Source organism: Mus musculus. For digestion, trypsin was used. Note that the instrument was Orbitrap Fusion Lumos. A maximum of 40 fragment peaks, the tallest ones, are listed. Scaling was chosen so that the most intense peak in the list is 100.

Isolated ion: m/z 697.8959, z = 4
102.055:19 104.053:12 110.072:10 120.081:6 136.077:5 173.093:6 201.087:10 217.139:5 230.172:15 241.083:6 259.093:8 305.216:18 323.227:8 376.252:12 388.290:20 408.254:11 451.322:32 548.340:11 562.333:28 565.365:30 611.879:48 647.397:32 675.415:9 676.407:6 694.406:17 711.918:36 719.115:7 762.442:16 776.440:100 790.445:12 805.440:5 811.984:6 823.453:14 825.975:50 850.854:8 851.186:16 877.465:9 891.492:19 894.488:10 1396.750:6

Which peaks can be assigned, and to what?
y(1) (451.32); y(2) (565.37); y(3) (694.41); y(4) (823.45); y(5) (894.49); b(1) (376.25); b(2) (562.33); b(3) (675.42); b(4) (790.45); b(5)(2+) (611.88); b(6)(2+) (647.40); b(7)(2+) (711.92); b(8)(2+) (776.44); b(9)(2+) (825.98); b(10)(2+) (891.49); y(2)-NH3 (548.34); y(4)-H2O (805.44); y(5)-NH3 (877.47); int AE-CO (173.09); int AE (201.09); int EE-H2O (241.08); int EE (259.09); immonium E (102.06); immonium M (104.05); cleaved tag (305.22)

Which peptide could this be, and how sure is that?
[+304.2071]-AWIDK[+304.2071]AEEVMLAEENK[+304.2071] - 0.99